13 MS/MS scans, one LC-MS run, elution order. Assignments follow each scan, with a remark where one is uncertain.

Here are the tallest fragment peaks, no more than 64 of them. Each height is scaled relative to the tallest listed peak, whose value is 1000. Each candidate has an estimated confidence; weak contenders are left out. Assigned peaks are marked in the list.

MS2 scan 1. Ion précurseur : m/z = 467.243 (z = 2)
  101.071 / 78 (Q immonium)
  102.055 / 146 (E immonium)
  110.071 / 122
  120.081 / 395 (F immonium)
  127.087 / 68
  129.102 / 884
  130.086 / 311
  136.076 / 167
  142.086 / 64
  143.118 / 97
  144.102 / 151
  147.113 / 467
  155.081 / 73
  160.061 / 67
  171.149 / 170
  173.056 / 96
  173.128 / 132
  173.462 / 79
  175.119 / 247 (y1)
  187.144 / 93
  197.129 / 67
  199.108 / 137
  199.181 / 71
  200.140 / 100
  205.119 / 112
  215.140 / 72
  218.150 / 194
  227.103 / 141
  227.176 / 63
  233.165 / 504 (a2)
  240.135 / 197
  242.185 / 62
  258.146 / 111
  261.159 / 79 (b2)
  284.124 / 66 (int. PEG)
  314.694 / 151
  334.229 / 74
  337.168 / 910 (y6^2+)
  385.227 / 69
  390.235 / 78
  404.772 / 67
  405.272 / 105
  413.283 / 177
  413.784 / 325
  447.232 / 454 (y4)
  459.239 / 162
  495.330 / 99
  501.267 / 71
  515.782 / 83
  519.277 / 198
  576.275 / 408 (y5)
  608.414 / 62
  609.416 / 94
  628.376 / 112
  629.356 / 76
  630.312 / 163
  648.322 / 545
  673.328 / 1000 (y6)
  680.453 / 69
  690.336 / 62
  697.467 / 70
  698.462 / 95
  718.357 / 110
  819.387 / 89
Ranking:
  FIPEGSQR | moderate, 80%
Precursor neutral mass: 932.471 Da

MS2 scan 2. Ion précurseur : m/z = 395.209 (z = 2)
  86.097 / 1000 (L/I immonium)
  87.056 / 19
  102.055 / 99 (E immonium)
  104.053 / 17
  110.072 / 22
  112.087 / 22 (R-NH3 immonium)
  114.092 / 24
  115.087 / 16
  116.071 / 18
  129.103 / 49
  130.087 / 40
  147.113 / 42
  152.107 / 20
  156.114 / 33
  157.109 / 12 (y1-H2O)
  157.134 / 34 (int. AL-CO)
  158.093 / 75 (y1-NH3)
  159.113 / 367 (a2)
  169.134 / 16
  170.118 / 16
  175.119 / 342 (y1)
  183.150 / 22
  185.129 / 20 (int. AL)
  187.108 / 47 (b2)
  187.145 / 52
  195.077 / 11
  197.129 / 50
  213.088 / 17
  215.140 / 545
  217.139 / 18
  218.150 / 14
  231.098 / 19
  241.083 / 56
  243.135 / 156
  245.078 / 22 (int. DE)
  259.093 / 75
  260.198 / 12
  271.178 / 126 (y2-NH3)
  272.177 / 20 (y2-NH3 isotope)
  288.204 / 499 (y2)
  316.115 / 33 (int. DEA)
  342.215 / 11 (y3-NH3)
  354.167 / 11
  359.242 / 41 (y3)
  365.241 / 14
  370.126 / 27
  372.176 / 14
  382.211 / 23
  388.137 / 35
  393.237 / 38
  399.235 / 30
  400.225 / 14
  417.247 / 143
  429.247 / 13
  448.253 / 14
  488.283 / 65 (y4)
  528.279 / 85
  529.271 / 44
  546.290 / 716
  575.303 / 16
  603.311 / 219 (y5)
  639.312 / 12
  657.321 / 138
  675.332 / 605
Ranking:
  SVDEALR | strong, 90%
Elemental formula: C32H56N10O13; Calculated mass: 788.4028 Da; Intensity explained: 48%; Precursor neutral mass: 788.403 Da; Order not fixed by the main ion series: S1-V2

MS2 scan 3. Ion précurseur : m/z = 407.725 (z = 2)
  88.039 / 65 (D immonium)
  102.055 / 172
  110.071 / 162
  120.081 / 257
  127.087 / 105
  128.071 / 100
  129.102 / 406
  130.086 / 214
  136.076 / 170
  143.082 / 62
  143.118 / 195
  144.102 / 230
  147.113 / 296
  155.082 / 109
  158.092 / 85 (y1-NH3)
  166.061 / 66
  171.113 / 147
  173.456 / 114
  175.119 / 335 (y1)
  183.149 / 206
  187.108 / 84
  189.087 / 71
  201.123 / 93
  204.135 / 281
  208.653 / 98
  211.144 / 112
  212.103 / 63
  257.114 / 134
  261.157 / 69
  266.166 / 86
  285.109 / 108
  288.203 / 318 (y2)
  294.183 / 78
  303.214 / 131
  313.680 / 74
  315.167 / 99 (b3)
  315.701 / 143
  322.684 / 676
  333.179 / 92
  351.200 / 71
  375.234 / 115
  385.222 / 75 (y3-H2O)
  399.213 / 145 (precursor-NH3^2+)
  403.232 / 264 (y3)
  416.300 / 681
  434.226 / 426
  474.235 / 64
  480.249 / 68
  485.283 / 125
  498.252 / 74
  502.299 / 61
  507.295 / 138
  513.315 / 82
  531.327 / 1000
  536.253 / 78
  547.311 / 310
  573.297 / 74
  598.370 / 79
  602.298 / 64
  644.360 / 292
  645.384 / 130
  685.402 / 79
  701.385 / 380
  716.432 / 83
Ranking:
  TNVPDIR | moderate, 70%
Precursor neutral mass: 813.435 Da
Likely also present: LGPLTEGK, 2+, precursor 407.74. Ions: y1 147.113 | b2 171.113 | y2 204.135 | y3 333.179 | y4 434.226 | y5 547.311 | y6 644.360 | y7 701.385

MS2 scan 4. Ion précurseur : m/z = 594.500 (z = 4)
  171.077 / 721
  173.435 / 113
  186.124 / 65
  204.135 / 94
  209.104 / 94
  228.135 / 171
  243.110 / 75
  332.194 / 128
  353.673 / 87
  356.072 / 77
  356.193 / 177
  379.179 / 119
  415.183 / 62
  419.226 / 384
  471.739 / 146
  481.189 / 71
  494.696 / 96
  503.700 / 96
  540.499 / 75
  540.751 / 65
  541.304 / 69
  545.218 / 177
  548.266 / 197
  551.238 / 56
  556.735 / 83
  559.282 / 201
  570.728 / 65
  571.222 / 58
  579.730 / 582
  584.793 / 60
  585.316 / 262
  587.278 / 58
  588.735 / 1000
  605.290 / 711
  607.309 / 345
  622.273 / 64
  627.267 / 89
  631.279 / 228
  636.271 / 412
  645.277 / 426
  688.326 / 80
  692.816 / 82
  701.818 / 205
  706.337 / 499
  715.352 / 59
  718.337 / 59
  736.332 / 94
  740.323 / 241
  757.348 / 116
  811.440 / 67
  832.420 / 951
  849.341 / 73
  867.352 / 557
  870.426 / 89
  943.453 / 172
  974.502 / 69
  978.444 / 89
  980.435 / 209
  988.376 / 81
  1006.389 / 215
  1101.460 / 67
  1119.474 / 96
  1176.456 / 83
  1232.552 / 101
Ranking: no reliable match
Precursor neutral mass: 2373.971 Da

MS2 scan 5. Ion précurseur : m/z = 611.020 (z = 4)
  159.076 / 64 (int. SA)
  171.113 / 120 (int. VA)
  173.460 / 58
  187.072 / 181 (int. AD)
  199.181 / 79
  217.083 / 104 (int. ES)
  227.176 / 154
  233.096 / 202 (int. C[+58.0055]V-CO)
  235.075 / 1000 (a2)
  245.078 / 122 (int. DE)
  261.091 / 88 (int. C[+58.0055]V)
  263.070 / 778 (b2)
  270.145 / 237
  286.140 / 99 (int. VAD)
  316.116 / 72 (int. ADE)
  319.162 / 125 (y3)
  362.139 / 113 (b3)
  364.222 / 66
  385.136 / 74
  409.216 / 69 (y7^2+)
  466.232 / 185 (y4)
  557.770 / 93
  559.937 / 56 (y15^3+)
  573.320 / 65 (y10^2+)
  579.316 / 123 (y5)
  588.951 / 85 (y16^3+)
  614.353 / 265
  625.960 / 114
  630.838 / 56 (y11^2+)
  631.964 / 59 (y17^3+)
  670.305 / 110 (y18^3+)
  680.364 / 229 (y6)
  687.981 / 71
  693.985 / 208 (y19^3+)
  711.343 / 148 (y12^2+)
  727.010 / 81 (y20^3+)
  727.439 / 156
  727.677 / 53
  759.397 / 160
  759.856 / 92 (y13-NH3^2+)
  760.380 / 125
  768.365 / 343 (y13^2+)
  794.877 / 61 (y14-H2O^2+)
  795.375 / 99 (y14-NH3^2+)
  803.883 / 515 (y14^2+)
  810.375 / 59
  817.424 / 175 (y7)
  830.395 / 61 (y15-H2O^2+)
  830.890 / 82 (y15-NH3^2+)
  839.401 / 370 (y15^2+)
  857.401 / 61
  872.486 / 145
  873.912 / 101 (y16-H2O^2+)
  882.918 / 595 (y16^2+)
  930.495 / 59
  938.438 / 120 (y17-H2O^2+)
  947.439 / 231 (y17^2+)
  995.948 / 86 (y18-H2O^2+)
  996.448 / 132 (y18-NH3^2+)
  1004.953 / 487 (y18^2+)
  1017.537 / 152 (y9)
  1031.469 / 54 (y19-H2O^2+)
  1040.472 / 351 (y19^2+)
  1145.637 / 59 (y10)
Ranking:
  TC[+58.0055]VADESAANC[+58.0055]DKSLHTLFGDK | strong, 90%
Precursor neutral mass: 2440.051 Da

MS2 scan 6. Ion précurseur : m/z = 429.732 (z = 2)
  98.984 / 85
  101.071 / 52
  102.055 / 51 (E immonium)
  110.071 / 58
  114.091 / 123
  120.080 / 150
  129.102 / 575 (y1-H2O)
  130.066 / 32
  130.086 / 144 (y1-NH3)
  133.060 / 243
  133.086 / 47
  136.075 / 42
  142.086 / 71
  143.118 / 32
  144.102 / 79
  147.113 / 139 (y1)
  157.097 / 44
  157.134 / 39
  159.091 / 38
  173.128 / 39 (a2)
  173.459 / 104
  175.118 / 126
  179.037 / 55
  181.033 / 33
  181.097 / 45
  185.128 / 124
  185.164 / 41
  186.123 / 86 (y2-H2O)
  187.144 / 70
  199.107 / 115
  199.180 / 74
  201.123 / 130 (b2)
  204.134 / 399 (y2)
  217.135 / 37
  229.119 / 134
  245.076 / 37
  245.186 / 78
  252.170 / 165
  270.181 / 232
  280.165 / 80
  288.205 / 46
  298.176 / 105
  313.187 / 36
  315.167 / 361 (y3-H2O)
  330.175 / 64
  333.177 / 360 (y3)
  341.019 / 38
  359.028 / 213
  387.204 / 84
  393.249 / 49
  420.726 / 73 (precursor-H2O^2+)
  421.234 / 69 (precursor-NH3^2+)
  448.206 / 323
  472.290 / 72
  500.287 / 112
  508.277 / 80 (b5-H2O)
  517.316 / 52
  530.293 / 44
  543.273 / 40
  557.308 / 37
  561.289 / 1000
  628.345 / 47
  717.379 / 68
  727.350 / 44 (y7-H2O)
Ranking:
  LSDIPEGK | moderate, 75%
Precursor neutral mass: 857.449 Da

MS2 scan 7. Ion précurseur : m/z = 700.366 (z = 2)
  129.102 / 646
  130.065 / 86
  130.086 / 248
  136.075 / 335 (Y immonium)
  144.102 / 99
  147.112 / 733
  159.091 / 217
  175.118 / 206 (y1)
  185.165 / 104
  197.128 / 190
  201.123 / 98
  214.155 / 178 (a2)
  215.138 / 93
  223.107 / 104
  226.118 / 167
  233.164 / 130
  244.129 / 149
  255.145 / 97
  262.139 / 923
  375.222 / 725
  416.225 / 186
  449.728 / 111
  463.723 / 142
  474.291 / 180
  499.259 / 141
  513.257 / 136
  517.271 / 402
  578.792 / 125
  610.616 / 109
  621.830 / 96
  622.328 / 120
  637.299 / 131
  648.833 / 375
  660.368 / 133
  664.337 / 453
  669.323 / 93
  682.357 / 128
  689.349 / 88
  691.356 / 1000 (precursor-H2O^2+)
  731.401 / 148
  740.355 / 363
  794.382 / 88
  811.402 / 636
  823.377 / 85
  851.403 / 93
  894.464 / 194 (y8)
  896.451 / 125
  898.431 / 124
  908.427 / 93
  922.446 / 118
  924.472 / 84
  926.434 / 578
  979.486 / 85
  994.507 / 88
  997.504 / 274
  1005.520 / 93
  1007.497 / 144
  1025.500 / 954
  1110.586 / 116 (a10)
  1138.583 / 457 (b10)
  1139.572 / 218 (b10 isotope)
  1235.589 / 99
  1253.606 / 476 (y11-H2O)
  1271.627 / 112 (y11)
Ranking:
  QLYTVIAEYGSR | weak, 55%
  KFRSSTSSSLGDK | very weak, 20%
Precursor neutral mass: 1398.717 Da

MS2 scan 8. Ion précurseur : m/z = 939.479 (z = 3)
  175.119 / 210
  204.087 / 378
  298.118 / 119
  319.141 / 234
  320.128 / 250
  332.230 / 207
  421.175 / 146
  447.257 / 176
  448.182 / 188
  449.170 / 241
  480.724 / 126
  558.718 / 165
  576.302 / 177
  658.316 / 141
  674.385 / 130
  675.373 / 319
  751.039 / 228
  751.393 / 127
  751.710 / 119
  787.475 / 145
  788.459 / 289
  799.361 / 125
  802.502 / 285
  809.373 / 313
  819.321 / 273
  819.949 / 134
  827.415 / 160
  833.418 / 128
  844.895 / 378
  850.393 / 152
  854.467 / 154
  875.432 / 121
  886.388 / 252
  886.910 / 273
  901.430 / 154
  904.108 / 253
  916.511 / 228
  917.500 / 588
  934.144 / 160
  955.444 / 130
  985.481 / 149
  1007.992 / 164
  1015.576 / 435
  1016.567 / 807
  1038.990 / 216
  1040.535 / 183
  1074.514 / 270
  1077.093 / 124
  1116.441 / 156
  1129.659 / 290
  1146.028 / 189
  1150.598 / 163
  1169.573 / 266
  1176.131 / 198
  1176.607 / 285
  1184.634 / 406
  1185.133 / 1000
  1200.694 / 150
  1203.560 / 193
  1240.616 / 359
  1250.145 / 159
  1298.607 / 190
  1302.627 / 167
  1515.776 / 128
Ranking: none found
Precursor neutral mass: 2815.415 Da

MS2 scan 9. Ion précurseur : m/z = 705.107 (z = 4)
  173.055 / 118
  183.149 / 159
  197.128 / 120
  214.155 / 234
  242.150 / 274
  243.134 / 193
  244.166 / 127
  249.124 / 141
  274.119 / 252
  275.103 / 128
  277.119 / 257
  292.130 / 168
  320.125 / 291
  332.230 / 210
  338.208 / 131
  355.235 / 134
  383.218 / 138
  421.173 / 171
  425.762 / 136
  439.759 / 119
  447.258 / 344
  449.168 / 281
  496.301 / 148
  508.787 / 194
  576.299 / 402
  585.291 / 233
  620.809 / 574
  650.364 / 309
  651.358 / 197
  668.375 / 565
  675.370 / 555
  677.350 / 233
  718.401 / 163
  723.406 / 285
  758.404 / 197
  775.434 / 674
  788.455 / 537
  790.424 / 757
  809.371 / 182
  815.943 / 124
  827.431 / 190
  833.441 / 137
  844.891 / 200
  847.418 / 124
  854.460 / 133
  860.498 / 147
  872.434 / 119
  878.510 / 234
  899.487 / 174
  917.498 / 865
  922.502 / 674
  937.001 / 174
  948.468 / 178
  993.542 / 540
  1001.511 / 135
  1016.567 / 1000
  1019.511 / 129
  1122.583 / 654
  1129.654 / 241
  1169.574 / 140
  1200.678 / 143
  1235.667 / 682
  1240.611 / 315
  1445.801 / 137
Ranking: not identified
Precursor neutral mass: 2816.399 Da

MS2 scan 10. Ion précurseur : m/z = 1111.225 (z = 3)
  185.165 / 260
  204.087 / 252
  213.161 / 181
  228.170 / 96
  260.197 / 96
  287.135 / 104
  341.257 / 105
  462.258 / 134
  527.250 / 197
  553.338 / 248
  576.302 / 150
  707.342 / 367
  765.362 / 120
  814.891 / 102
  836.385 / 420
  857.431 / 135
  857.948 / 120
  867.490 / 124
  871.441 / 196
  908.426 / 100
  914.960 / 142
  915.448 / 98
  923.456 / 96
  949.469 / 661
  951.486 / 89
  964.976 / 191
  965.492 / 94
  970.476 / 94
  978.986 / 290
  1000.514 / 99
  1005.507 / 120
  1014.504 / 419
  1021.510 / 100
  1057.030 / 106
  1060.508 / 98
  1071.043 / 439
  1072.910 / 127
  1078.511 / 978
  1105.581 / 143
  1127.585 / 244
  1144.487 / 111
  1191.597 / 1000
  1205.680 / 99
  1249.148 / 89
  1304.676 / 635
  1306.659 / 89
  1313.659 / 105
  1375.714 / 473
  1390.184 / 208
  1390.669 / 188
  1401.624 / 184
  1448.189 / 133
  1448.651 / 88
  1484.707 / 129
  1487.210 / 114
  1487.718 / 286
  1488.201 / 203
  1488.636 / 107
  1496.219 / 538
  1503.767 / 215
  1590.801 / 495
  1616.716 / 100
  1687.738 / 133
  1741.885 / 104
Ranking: no confident match
Precursor neutral mass: 3330.653 Da

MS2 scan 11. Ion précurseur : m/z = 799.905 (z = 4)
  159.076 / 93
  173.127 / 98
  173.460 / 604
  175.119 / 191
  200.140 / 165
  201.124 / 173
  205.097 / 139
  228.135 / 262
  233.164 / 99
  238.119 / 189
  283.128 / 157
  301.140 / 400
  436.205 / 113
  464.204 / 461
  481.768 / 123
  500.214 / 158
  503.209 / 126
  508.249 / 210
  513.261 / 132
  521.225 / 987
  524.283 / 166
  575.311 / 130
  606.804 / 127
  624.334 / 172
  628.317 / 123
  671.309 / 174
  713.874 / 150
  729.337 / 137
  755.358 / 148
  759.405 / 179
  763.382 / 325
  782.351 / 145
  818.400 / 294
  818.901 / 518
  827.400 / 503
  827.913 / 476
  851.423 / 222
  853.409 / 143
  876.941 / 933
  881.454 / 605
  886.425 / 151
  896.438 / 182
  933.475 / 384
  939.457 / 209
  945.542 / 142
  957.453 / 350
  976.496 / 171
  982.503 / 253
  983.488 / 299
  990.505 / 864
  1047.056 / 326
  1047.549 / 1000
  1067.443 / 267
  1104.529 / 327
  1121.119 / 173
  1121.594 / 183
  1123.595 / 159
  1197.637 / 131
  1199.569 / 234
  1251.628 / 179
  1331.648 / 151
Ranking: no confident match
Precursor neutral mass: 3195.591 Da

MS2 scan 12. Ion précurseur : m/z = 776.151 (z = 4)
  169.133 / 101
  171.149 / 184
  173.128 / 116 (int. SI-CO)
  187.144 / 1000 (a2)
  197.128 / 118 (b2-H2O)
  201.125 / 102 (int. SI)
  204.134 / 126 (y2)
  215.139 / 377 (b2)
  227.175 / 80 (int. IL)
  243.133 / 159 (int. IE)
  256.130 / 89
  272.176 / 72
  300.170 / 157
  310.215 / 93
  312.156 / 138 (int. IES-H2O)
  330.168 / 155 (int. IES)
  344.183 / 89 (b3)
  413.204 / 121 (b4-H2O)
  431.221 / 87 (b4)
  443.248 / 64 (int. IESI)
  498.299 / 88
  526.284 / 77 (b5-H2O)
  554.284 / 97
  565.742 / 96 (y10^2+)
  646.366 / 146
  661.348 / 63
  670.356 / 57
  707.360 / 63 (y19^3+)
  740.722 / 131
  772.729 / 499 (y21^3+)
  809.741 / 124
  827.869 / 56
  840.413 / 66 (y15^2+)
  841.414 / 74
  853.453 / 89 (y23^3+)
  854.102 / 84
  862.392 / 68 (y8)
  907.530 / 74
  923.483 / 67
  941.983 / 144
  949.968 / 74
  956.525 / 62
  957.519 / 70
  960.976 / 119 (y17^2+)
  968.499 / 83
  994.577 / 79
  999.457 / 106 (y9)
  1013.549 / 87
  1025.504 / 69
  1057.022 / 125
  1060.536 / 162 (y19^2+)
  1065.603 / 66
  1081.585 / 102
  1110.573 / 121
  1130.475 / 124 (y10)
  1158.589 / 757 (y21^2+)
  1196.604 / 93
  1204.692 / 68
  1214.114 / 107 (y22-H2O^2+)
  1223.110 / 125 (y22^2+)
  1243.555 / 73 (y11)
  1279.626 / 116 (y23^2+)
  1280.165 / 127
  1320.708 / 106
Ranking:
  TIESILEPVAQQISHLVIMHEEGEVDGK | very strong, 99%
Elemental formula: C135H221N35O46S; Calculated mass: 3100.5751 Da; Intensity explained: 62%; Precursor neutral mass: 3100.575 Da; Order not fixed by the main ion series: T1-I2, P8-V9, A10-Q11, Q12-I13, S14-V17, E21-D26, G27-K28

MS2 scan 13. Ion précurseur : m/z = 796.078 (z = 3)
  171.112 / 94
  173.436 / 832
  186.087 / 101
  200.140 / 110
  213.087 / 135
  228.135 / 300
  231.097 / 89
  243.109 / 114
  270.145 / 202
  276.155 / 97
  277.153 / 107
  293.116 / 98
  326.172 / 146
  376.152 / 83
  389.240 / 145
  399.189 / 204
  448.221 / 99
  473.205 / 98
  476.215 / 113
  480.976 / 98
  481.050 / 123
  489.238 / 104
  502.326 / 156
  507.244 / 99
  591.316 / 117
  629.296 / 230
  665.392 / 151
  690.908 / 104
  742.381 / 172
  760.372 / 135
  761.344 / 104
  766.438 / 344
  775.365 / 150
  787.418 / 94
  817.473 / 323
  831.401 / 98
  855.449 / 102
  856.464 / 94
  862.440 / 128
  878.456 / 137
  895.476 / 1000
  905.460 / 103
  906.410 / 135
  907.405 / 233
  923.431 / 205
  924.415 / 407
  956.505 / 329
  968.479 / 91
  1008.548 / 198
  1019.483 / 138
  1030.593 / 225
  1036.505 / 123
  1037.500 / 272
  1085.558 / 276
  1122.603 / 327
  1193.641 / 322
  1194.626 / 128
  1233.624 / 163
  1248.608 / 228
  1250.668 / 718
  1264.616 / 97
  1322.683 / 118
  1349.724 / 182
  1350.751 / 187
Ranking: not identified
Precursor neutral mass: 2385.212 Da

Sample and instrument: Species: Mus musculus. The protease used was trypsin. Acquired on Orbitrap Fusion.